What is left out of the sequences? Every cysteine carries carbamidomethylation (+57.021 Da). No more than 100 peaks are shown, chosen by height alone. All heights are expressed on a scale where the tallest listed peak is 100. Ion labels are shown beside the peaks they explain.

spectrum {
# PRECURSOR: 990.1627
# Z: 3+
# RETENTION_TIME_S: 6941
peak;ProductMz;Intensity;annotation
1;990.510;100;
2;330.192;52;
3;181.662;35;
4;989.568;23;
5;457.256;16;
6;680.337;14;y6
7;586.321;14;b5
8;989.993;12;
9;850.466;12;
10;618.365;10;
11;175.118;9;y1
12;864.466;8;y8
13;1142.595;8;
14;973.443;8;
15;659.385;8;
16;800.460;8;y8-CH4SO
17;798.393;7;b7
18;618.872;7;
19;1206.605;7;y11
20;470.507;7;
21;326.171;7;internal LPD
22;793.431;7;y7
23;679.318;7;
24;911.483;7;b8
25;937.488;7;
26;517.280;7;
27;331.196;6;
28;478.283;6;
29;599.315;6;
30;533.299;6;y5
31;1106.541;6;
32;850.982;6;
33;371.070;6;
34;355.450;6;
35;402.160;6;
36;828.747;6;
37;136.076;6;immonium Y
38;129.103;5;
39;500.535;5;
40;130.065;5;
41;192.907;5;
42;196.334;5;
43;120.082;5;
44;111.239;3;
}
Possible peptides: {"TDQKLPDIYIAM(+15.99)GQTAENVAIM(+15.99)TGISR": "90%"}
Mods: oxidation on M12 and oxidation on M22; Chemical formula: C126H210N34O44S2; Monoisotopic mass: 2967.4682 Da; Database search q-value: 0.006; From protein: Probable beta-ketoacyl CoA thiolase FadA3 (fadA3, O53422); Taxon: Mycobacterium tuberculosis; Residues whose order the peaks leave open: T1-L5, P6-D7, Y9-A16, E17-V19, T23-S26

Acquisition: The specimen is from Mycobacterium tuberculosis H37Rv. The protein sample was treated with trypsin for digestion. The instrument in this experiment was Orbitrap Eclipse.